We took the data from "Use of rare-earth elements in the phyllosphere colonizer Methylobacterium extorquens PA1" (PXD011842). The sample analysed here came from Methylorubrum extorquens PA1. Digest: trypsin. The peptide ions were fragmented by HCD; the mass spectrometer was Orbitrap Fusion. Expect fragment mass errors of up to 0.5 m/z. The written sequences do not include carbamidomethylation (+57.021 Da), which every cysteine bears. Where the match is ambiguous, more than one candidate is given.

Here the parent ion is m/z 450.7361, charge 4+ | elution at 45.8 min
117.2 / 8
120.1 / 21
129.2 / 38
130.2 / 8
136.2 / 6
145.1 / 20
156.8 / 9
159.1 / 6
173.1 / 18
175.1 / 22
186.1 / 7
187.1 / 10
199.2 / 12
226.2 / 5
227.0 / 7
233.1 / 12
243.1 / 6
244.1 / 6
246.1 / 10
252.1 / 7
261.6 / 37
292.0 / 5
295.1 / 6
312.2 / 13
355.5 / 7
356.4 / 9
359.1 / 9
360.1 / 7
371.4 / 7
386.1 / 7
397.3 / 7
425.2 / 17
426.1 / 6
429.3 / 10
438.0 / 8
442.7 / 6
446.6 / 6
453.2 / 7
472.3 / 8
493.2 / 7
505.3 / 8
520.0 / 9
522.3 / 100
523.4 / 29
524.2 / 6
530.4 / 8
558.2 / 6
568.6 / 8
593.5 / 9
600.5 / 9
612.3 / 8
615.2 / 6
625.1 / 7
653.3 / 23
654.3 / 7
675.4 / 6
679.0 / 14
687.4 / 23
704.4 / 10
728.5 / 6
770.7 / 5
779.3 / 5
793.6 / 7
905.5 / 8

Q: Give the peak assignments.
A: imm(F) = 120.1; b2+ = 145.1; y2++ = 156.8; y1+ = 175.1; b3-H2O+ = 226.2; b3+ = 244.1; y4++ = 261.6; y2+ = 312.2; y3+ = 425.2; y4-NH3+ = 505.3; y14+++ = 520.0; y4+ = 522.3; y4+ 13C = 523.4; b7-NH3+ = 612.3; y5+ = 653.3; y5+ 13C = 654.3; y12++ = 679.0; b9+ = 905.5

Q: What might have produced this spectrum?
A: SGVSIKGFEGGQMPLHR (prob. 0.99)

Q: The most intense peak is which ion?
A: You are looking at y4+ at m/z 522.3, which corresponds to the last 4 residues (PLHR), charge 1+.

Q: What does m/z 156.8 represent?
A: m/z: 156.8 | Ion: y2++ | Description: the last 2 residues (HR), charge 2+

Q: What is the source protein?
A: Large ribosomal subunit protein uL15 (rplO, A9W4S1), residues 42 to 58.

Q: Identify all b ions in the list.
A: b2, b3 and b9.